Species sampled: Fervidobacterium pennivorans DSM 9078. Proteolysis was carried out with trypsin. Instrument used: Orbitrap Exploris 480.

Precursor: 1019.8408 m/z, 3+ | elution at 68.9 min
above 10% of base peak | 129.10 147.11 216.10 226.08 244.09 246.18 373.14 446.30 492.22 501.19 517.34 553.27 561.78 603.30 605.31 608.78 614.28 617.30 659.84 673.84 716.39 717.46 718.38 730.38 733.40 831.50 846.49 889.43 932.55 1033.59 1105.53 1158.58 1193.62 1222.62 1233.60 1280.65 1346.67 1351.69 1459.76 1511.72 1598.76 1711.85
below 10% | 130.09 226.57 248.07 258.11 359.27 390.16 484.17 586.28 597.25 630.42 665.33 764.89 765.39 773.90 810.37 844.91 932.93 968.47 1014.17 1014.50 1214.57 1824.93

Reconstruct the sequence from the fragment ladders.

The neutral mass calculated from the precursor m/z 1019.8408 and charge 3+ is 3056.501 Da.

y ions in order from the C-terminus, measured from water plus a proton (19.018):
y1 147.11: +128.09 = K
y2 246.18: +99.07 = V
y3 359.27: +113.09 = L/I
y4 446.30: +87.03 = S
y5 517.34: +71.04 = A
y6 630.42: +113.08 = L/I
y8 831.50: +201.08 = a gap that fits N + S (order open)
y9 932.55: +101.05 = T
y10 1033.59: +101.04 = T
y11 1193.62: +160.03 = C(+57.02)
y12 1280.65: +87.03 = S
y13 1351.69: +71.04 = A
y14 1511.72: +160.03 = C(+57.02)
y15 1598.76: +87.04 = S
y16 1711.85: +113.09 = L/I
y17 1824.93: +113.08 = L/I
MH+ minus the last y ion: 1232.58 = residues not identified by this step

b ions read from the N-terminal end; the starting point is a proton (1.007):
b2 244.09: +243.08 = a gap that fits D + Q, or E + N, or G + W (order open)
b3 373.14: +129.05 = E
b4 501.19: +128.05 = Q
b5 614.28: +113.09 = L/I
b? 968.47: +354.19 = residues not identified by this step
b? 1105.53: +137.06 = H
b? 1233.60: +128.07 = Q
b? 1346.67: +113.07 = L/I
b? 1459.76: +113.09 = L/I

Putting the steps together: <243.08>EQL<354.19>HQLLSC(+57.02)ASC(+57.02)TT<201.08>LASLVK. This is not a full sequence. Read L as L or I.

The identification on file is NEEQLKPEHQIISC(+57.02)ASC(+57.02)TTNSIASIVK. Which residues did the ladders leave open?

NE accounts for the 243.08 gap (calc. 243.086).
KPE accounts for the 354.19 gap (calc. 354.190).
NS accounts for the 201.08 gap (calc. 201.075).
Its calculated mass is 3056.491 Da, and the precursor gives 3056.501.

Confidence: high
Explained peaks:
129.10  y1-H2O
130.09  y1-NH3
147.11  y1
216.10  a2
226.08  b2-H2O
244.09  b2
246.18  y2
248.07  int(SC(+57.02))
258.11  int(EQ)
359.27  y3
373.14  b3
446.30  y4
484.17  b4-NH3
501.19  b4
517.34  y5
553.27  b9 2+
586.28  a5
605.31  int(PEHQI)
608.78  b10-NH3 2+
614.28  b5
617.30  b10 2+
630.42  y6
665.33  b11-NH3 2+
673.84  b11 2+
730.38  b12 2+
764.89  b13-H2O 2+
765.39  b13-NH3 2+
773.90  b13 2+
831.50  y8
844.91  b14-H2O 2+
889.43  b15 2+
932.55  y9
968.47  b8
1014.17  precursor-NH3 3+
1033.59  y10
1105.53  b9
1158.58  y21 2+
1193.62  y11
1222.62  y22 2+
1233.60  b10
1280.65  y12
1346.67  b11
1351.69  y13
1459.76  b12
1511.72  y14
1598.76  y15
1711.85  y16
1824.93  y17